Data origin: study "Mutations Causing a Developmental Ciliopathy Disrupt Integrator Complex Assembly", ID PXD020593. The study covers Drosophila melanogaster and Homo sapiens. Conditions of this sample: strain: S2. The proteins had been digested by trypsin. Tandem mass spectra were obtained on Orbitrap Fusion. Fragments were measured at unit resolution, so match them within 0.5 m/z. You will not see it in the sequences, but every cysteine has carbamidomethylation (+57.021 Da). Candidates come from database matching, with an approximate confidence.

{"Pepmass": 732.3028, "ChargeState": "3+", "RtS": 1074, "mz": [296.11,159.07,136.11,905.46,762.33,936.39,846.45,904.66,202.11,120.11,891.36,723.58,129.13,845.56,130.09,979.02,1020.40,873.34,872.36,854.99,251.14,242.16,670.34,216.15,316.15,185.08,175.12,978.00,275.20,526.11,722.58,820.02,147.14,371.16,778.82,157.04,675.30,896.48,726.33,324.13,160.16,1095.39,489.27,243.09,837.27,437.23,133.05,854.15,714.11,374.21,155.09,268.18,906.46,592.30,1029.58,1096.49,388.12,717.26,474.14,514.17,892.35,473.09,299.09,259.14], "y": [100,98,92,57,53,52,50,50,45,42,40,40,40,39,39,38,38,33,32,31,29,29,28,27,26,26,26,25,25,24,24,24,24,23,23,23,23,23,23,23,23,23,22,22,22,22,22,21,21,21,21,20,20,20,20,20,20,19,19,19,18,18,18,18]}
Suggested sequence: CYSDIEEDYEESGEDVKK [firm]
Elemental formula: C91H135N21O40S
Intensity explained: 37%
Bonds covered: 13 of 17
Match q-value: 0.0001
Neutral mass: 2193.887 Da
Fragment matches: 129.13 (y1-H2O), 133.05 (a1), 136.11 (imm(Y)), 147.14 (y1), 275.20 (y2), 296.11 (a2), 324.13 (b2), 374.21 (y3), 489.27 (y4), 526.11 (b4), 592.30 (y10++), 675.30 (y6), 714.11 (y12++), 717.26 (b11++), 726.33 (precursor-H2O+++), 762.33 (y7), 778.82 (y13++), 854.15 (b14++), 891.36 (y8), 892.35 (y8 M+1), 936.39 (y16++), 1020.40 (y9)